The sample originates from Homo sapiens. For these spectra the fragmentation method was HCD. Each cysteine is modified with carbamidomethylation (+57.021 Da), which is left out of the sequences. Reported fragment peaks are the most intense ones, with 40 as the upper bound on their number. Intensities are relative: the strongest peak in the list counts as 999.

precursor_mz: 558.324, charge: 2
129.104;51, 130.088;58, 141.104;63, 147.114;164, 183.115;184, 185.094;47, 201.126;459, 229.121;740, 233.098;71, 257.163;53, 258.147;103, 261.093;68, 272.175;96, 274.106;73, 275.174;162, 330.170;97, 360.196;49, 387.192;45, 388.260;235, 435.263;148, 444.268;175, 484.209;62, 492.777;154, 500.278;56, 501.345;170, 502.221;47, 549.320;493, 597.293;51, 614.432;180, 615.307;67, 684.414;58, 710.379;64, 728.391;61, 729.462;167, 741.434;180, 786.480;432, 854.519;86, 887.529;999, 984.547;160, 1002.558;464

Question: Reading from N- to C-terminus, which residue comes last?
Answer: Lysine (K).

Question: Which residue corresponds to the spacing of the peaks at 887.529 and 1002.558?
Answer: A residue mass of 115.027, that of aspartate (D), matches the observed gap of 115.029.

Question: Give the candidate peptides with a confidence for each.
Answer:
- LDTGDLLLQK: 0.99

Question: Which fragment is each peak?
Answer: y1-H2O = 129.10, y1-NH3 = 130.09, y1 = 147.11, a2 = 201.13, b2 = 229.12, y2-H2O = 257.16, y2-NH3 = 258.15, int DTG = 274.11, y2 = 275.17, b3 = 330.17, b4 = 387.19, y3 = 388.26, y8-H2O^2 = 435.26, y8^2 = 444.27, b5-H2O = 484.21, y9-H2O^2 = 492.78, y4 = 501.35, b5 = 502.22, prec-H2O^2 = 549.32, b6-H2O = 597.29, y5 = 614.43, b6 = 615.31, b7-H2O = 710.38, b7 = 728.39, y6 = 729.46, y7 = 786.48, y8 = 887.53, y9-H2O = 984.55, y9 = 1002.56